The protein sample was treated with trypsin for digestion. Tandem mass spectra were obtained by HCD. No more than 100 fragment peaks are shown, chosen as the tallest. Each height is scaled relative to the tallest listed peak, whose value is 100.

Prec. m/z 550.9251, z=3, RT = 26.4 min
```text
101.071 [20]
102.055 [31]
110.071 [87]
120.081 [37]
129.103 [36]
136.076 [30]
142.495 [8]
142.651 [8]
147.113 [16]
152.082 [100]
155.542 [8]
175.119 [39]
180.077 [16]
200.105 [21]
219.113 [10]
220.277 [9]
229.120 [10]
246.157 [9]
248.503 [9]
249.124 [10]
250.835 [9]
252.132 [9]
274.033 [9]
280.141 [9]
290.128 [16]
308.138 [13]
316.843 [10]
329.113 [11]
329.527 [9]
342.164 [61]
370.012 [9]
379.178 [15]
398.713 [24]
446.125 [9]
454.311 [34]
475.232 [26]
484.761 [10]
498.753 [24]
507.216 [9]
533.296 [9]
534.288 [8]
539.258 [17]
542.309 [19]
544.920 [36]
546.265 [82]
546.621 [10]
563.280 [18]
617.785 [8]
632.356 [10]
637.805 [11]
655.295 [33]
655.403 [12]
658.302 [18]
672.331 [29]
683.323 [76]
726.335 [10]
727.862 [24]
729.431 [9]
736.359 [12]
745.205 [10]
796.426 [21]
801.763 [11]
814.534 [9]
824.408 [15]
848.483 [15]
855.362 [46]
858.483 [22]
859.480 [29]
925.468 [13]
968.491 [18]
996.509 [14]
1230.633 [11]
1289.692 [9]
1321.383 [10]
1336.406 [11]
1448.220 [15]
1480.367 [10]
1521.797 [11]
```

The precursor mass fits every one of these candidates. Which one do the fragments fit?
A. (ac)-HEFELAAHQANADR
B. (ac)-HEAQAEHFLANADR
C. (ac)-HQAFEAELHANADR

Answer: C

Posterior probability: 99%
Fragment assignments:
  101.071 Imm-Q
  102.055 Imm-E
  110.071 Imm-H
  120.081 Imm-F
  152.082 a1
  175.119 y1
  180.077 b1
  200.105 int QA
  280.141 a2
  290.128 b2-H2O
  308.138 b2
  342.164 y6^2
  379.178 b3
  398.713 y7^2
  475.232 y4
  498.753 y9^2
  544.920 parent-H2O^3
  546.265 y5
  563.280 y10^2
  655.295 b5
  672.331 y12^2
  683.323 y6
  726.335 b6
  736.359 y13^2
  796.426 y7
  855.362 b7
  925.468 y8
  996.509 y9